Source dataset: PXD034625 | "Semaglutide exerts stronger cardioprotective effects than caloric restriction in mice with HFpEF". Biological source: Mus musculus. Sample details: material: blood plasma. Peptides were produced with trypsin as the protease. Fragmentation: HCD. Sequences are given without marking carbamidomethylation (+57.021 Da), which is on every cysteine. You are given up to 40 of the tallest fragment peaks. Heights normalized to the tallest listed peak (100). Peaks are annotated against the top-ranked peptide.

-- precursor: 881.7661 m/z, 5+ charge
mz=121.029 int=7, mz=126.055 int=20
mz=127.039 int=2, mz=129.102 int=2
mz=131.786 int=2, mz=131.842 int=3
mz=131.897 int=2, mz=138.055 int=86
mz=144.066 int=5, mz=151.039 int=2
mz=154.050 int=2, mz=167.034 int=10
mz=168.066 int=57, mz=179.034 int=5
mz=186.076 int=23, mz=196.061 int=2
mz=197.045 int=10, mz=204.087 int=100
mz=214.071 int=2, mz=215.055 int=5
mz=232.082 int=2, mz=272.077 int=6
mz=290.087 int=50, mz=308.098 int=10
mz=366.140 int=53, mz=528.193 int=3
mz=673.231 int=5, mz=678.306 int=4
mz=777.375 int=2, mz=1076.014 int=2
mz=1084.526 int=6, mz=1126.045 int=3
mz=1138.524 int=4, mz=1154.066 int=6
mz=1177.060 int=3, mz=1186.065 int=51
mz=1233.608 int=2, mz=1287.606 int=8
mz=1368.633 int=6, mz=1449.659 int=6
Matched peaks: no assignments
Candidate: unassigned
Precursor neutral mass: 4403.794 Da